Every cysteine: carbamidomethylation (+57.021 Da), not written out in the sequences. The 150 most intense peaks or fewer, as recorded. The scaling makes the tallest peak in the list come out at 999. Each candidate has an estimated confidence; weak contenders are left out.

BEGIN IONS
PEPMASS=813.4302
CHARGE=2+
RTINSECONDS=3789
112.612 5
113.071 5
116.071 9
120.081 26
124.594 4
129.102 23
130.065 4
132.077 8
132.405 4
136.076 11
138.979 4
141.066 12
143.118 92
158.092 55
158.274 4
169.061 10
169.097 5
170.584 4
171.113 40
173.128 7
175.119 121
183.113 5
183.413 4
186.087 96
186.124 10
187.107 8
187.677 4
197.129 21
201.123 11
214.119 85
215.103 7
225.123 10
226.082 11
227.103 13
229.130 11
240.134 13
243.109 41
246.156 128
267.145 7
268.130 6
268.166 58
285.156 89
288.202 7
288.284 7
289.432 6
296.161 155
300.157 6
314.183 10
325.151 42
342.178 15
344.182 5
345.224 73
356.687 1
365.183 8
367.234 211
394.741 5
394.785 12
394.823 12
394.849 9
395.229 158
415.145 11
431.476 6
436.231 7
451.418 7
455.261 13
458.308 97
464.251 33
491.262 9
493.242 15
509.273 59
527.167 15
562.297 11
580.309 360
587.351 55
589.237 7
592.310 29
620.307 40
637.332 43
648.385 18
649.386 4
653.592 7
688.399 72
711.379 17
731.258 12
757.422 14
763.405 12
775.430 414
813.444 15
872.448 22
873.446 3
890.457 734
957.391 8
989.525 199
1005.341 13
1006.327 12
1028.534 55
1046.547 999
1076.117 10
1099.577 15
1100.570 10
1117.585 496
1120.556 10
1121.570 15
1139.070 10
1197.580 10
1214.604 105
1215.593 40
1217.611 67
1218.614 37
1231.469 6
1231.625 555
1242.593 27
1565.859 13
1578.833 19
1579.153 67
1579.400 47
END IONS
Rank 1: [Gln->pyro-Glu]-QLAVNAGVDSTELVAR
Confidence in the match: 0.99
Next best: nothing close
Mods: cyclisation to pyroglutamate on the N-terminus
Chemical formula: C69H116N20O25
Mass error: +2.3 ppm
Share of listed intensity explained: 85%
Backbone bonds with an ion: 14 of 15
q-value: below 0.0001
Order taken from the database: Q1-L2
Annotation:
ion	m/z
AV-CO internal	143.118
y1-NH3	158.092
AV internal	171.113
y1	175.119
NA internal	186.087
VN-CO internal	186.124
VD-CO internal	187.107
a2	197.129
VN internal	214.119
VD internal	215.103
b2	225.123
y2-NH3	229.130
NAG internal	243.109
y2	246.156
a3	268.166
AVN internal	285.156
b3	296.161
VNAG internal	342.178
TEL internal	344.182
y3	345.224
a4	367.234
b4	395.229
y4	458.308
b5-H2O	491.262
b5	509.273
b6-H2O	562.297
b6	580.309
y5	587.351
b7-NH3	620.307
b7	637.332
y6	688.399
y7-H2O	757.422
y7	775.430
y8-H2O	872.448
y8-H2O 13C	873.446
y8	890.457
y9	989.525
y10-H2O	1028.534
y10	1046.547
y11-H2O	1099.577
y11	1117.585
y12-NH3	1214.604
y12	1231.625

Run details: The origin of the sample is Schistosoma mansoni. Sample details: material: esophageal fragment; time: adult, 45 days after mouse infection. For digestion, trypsin was used.